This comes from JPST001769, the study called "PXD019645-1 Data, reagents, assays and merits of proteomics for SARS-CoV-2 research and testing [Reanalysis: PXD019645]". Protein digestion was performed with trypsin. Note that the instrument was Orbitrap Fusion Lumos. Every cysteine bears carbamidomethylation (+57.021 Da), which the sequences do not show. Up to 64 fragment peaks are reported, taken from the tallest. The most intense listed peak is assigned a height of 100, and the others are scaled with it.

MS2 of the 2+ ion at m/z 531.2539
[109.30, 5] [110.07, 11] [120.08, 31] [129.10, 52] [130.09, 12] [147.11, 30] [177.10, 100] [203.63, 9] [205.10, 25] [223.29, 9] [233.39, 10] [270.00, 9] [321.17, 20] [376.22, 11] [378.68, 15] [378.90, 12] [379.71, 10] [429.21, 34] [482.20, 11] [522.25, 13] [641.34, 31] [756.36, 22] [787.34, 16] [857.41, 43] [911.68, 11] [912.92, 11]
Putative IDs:
  GFTDHQTQK [0.99]
Monoisotopic mass: 1060.4938 Da; Mass error: -0.5 ppm; Intensity explained: 85%; Cleavages seen: 6 of 8; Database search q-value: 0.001; Observed mass: 1060.493 Da; Order not fixed by the main ion series: G1-F2, H5-Q6
Fragment ions: immonium H (110.07); immonium F (120.08); y1-H2O (129.10); y1-NH3 (130.09); y1 (147.11); a2 (177.10); b2 (205.10); y5++ (321.17); y3 (376.22); y6++ (378.68); y7++ (429.21); int TDHQ (482.20); precursor-H2O++ (522.25); y5 (641.34); y6 (756.36); b7 (787.34); y7 (857.41)